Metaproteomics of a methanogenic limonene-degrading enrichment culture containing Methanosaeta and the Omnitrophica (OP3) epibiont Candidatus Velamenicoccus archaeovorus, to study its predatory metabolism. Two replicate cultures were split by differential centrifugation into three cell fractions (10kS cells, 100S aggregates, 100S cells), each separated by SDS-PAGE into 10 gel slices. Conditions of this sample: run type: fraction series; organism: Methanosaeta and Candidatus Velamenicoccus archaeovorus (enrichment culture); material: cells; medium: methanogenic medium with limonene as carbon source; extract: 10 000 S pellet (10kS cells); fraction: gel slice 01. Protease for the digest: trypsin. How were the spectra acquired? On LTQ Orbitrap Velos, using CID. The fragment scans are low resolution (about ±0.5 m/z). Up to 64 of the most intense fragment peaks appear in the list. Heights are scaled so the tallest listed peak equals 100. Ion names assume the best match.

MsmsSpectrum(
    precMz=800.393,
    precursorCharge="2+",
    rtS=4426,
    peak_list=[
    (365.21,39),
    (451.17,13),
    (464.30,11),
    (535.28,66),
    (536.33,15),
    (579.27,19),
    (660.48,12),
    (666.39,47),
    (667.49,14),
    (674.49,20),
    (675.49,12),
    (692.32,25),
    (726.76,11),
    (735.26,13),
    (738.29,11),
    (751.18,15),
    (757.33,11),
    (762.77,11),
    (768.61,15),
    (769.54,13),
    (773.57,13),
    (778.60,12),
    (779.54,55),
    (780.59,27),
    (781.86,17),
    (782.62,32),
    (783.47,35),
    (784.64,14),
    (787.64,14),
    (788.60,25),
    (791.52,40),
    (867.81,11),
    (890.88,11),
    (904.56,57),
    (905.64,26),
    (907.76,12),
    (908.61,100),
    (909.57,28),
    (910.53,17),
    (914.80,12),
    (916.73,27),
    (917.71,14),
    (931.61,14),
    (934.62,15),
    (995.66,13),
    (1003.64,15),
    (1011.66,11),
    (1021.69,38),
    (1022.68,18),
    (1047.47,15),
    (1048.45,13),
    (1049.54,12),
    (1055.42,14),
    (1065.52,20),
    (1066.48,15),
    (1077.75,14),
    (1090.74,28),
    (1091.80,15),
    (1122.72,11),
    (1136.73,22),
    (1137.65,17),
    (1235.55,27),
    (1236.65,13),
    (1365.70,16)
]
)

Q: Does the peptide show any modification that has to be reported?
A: No modifications to list.

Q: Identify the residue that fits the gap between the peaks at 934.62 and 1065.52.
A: Here the gap is 130.90, a match for methionine (M) with its residue mass of 131.04.

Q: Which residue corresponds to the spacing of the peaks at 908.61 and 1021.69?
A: The spacing of 113.08 matches leucine or isoleucine (L/I), whose residue mass is 113.08.

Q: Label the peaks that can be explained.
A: y8 = 908.61; y5 = 535.28; y7 = 779.54; y6 = 666.39; precursor-H2O 2+ = 791.52; y3 = 365.21; y9 = 1021.69; y8 iso1 = 909.57; b11 = 1235.55; y7 iso1 = 780.59; b6 = 692.32; y10 = 1136.73; b9 = 1065.52; b5 = 579.27; y9 iso1 = 1022.68; y10 iso1 = 1137.65; y12 = 1365.70; y5 iso1 = 536.33; b9 iso1 = 1066.48; b9-H2O = 1047.47; b8 = 934.62; y9-H2O = 1003.64; y6 iso1 = 667.49; b11 iso1 = 1236.65; b4 = 464.30; b10 = 1122.72

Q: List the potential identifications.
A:
#1 FSNDDIELMGIFAK - very strong, 99%

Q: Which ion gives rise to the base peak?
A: The signal at m/z 908.61 corresponds to y8, namely the last 8 residues (ELMGIFAK), charge 1+.